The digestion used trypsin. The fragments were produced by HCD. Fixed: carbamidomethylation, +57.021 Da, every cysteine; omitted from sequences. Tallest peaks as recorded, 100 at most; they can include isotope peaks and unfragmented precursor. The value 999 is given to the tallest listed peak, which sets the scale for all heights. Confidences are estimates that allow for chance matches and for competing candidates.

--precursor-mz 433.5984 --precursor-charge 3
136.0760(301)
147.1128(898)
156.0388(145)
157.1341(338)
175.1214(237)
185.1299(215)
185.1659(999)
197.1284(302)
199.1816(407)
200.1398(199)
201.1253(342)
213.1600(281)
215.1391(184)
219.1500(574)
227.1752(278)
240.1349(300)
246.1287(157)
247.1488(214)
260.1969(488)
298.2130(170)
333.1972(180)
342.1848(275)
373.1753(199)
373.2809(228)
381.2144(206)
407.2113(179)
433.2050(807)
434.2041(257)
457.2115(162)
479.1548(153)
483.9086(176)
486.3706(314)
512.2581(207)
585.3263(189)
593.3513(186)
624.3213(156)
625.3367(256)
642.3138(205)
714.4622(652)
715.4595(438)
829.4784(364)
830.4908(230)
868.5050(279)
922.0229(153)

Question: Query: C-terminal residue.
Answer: Lysine, K.

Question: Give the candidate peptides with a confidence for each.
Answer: LVEKDPMLILK - 0.99

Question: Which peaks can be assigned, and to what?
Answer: 147.1128 = y1; 185.1659 = a2; 199.1816 = int(LI-CO); 213.1600 = b2; 227.1752 = int(LI); 260.1969 = y2; 342.1848 = int(PML); 373.2809 = y3; 407.2113 = b7(2+); 457.2115 = int(DPML); 486.3706 = y4; 585.3263 = b5; 593.3513 = y10(2+); 714.4622 = y6; 715.4595 = y6 isotope; 829.4784 = y7

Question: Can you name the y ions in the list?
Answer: y1, y2, y3, y4, y6, y7 and y10.

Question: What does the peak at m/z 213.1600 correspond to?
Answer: m/z: 213.1600 | Ion: b2 | Description: the first 2 residues (LV), charge 1+